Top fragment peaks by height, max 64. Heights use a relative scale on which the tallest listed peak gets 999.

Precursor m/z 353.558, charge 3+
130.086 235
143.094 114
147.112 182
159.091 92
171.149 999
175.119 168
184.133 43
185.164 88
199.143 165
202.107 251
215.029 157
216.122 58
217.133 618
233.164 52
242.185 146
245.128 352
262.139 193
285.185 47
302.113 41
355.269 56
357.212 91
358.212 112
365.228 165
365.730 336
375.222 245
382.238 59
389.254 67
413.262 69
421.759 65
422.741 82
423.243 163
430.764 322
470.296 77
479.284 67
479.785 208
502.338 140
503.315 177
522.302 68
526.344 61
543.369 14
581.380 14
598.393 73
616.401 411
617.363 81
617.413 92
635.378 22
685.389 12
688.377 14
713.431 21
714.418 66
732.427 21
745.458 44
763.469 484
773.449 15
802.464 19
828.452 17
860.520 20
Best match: VVPFLKIDK [99%]
Elemental formula: C52H87N11O12
Matched intensity: 67%
Bond coverage: 7 of 8
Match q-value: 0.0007
Neutral mass: 1057.652 Da
Residues whose order the peaks leave open: none
Identified fragments: y1 at 147.112 | y2 at 262.139 | y3 at 375.222 | y4 at 503.315 | y5 at 616.401 | y6 at 763.469 | y6++ at 382.238 | y7 at 860.520 | y7++ at 430.764 | b2 at 199.143 | y1-NH3 at 130.086 | y3-H2O at 357.212 | y5-H2O at 598.393 | y6-H2O at 745.458 | y7-H2O++ at 421.759 | a2 at 171.149 | int PF-CO at 217.133 | int LK at 242.185 | int PF at 245.128 | int LKI at 355.269 | int PFL at 358.212 | int FLK at 389.254 | int LKID at 470.296 | int FLKI at 502.338 | int PFLKID at 714.418

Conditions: enzyme=trypsin. Which instrument? Q Exactive.